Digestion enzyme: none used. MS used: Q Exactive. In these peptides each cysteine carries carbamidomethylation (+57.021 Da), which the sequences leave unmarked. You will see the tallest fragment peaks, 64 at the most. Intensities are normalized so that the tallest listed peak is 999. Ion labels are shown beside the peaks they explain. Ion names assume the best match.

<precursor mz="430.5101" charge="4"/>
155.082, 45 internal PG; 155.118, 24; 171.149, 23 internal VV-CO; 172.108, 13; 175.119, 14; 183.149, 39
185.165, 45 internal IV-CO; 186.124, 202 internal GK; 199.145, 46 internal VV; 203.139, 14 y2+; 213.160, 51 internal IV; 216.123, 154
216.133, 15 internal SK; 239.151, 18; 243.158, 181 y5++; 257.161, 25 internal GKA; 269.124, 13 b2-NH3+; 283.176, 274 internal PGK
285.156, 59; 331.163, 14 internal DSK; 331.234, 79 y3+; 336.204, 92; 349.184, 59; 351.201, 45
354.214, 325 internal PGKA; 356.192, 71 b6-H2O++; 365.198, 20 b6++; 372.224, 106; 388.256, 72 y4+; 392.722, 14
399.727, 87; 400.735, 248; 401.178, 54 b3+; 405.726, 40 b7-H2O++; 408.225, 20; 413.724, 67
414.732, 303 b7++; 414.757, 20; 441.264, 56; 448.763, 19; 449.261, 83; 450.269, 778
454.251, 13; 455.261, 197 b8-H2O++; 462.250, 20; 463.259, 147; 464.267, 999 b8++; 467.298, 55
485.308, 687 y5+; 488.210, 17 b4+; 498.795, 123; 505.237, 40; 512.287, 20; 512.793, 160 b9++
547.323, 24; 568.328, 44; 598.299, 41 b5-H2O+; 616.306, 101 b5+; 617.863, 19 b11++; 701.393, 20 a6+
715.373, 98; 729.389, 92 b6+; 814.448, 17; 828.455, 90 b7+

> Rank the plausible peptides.
ERDSKIVVPPLPGKAL - 99%